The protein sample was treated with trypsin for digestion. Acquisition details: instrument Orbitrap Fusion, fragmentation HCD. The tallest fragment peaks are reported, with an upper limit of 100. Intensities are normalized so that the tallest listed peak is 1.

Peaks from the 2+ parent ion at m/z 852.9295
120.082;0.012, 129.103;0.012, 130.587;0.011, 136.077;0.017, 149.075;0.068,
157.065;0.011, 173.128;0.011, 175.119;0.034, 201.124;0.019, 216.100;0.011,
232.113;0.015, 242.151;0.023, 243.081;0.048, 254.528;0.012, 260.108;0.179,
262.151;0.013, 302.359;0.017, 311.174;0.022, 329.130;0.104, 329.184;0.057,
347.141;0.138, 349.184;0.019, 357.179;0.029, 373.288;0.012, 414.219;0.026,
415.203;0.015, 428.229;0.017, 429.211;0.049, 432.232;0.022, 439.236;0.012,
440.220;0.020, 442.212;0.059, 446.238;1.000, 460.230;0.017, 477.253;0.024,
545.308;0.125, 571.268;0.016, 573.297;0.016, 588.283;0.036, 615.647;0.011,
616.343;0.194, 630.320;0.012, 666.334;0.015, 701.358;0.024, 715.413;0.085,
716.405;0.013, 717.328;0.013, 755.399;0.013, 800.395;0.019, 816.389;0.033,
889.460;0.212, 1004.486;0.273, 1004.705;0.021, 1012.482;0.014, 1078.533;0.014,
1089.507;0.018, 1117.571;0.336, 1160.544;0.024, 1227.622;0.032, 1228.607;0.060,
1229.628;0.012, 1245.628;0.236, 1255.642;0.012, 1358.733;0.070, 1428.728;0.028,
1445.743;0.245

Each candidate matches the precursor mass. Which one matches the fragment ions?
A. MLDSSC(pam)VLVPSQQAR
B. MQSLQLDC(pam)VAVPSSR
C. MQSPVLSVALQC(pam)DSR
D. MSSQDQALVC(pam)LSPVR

Answer: B
Count the b and y ions that match: 1 for A, 20 for B, 6 for C and 1 for D.

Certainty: probable, 90%
Annotated peaks: 175.119 y1, 262.151 y2, 349.184 y3, 446.238 y4, 545.308 y5, 616.343 y6, 715.413 y7, 889.460 y8, 1004.486 y9, 1117.571 y10, 1245.628 y11, 1445.743 y13, 260.108 b2, 347.141 b3, 460.230 b4, 588.283 b5, 701.358 b6, 816.389 b7, 1089.507 b9, 1160.544 b10, 428.229 y4-H2O, 429.211 y4-NH3, 1227.622 y11-H2O, 1228.607 y11-NH3, 1428.728 y13-NH3, 243.081 b2-NH3, 329.130 b3-H2O, 442.212 b4-H2O, 232.113 a2, 432.232 a4, 173.128 SL-CO internal, 201.124 SL internal, 216.100 QS internal, 242.151 LQ internal, 311.174 QSL-H2O internal, 329.184 QSL internal, 357.179 QLD internal